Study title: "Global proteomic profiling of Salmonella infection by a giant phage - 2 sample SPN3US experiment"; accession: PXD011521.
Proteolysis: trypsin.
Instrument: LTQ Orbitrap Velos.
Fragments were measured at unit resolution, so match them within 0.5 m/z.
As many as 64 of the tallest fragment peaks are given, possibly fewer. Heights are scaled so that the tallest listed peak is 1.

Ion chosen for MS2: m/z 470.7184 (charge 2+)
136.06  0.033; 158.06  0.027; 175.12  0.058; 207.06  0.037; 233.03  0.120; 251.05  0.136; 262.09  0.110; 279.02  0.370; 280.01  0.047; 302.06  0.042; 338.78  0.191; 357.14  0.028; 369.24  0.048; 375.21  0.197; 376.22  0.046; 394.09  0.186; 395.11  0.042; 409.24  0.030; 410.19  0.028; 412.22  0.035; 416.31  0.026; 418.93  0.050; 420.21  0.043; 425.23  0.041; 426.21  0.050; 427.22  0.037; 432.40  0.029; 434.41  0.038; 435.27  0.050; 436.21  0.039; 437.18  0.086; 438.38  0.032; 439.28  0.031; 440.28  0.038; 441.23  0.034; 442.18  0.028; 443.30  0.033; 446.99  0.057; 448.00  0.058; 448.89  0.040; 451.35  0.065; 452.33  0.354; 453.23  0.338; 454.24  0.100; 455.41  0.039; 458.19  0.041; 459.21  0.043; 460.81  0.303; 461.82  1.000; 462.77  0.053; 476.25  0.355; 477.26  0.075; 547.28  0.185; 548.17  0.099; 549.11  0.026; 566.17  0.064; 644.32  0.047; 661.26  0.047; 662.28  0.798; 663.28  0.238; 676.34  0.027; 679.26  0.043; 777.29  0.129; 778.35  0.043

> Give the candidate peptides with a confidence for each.
YDDATLSR
Reliability: very strong

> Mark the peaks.
158.06 y1-17
175.12 y1
251.05 a2
262.09 y2
279.02 b2
357.14 y3-18
375.21 y3
394.09 b3
395.11 b3 13C
437.18 a4
458.19 y4-18
459.21 y4-17
461.82 prec-18(2+)
476.25 y4
477.26 y4 13C
547.28 y5
566.17 b5
644.32 y6-18
661.26 b6-18
662.28 y6
663.28 y6 13C
679.26 b6
777.29 y7
778.35 y7 13C

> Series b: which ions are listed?
b2, b3, b5 and b6.